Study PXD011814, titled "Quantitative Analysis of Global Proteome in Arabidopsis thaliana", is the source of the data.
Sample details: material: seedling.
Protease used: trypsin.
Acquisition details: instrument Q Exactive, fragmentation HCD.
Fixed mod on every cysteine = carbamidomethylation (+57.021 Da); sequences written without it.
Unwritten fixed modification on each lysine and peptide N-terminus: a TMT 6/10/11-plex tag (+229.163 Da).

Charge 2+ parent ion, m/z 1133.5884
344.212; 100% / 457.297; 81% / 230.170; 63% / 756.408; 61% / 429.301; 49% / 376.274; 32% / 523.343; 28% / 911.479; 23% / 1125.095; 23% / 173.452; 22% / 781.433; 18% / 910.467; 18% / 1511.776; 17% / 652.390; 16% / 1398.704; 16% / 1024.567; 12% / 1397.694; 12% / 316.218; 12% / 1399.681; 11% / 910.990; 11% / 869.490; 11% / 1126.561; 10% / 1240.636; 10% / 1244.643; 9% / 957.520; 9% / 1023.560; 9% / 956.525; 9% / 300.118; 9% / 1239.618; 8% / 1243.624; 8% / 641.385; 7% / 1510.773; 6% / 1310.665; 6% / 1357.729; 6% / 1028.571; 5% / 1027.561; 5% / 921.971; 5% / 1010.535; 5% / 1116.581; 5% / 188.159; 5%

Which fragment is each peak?
y1+ +K = 376.274, y2+ +F = 523.343, y3+ +E = 652.390, y4+ +E = 781.433, y5+ +E = 910.467, y6+ +I = 1023.560, y8+ +SE = 1239.618, y9+ +A = 1310.665, y10+ +S = 1397.694, y11+ +I = 1510.773, b1+ +N = 344.212, b2+ +L = 457.297, b4+ +PS = 641.385, b5+ +D = 756.408, b6+ +I = 869.490, b7+ +S = 956.525, b8+ +A = 1027.561, b10+ +SE = 1243.624, b8-NH3+ = 1010.535, a1+ = 316.218, a2+ = 429.301, parent-NH3++ = 1125.095, int. PSD = 300.118, intact tag = 230.170, b7+ M+1 = 957.520, b8+ M+1 = 1028.571, y10+ M+1 = 1398.704

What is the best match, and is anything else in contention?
{"NLPSDISASEIEEEFK": "very likely"}

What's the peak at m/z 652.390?
Peak at m/z 652.390, assigned y3+: the last 3 residues (EFK), charge 1+.

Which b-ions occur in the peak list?
b1, b2, b4, b5, b6, b7, b8 and b10.

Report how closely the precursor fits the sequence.
Referenced to the computed m/z of 1133.5964, the error is -7.0 ppm.